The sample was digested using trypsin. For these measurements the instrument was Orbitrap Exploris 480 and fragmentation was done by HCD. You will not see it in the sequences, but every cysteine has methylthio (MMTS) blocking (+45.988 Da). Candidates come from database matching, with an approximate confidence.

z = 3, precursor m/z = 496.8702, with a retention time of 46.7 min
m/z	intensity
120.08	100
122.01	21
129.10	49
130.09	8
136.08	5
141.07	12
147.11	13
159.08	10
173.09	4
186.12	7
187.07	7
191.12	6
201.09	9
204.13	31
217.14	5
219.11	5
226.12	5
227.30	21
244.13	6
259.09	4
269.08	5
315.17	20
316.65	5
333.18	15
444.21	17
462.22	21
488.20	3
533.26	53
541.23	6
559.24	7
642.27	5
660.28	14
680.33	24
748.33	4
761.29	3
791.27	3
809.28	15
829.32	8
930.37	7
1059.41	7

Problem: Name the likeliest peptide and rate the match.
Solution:
* ADDKETCFAEEGK: very high

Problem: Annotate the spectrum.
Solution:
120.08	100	F immonium
122.01	21	n/a
129.10	49	y1-H2O
130.09	8	y1-NH3
136.08	5	n/a
141.07	12	n/a
147.11	13	y1
159.08	10	a2
173.09	4	internal-AE-CO
186.12	7	y2-H2O
187.07	7	b2
191.12	6	internal-FA-CO
201.09	9	internal-AE
204.13	31	y2
217.14	5	n/a
219.11	5	internal-FA
226.12	5	n/a
227.30	21	n/a
244.13	6	internal-DK
259.09	4	internal-EE
269.08	5	n/a
315.17	20	y3-H2O
316.65	5	n/a
333.18	15	y3
444.21	17	y4-H2O
462.22	21	y4
488.20	3	internal-DDKE
533.26	53	y5
541.23	6	b5-H2O
559.24	7	b5
642.27	5	b6-H2O
660.28	14	b6
680.33	24	y6
748.33	4	n/a
761.29	3	n/a
791.27	3	b7-H2O
809.28	15	b7
829.32	8	y7
930.37	7	y8
1059.41	7	y9

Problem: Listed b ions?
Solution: b2, b5, b6 and b7.

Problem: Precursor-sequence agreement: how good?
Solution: Referenced to the computed m/z of 496.8709, the error is -1.4 ppm.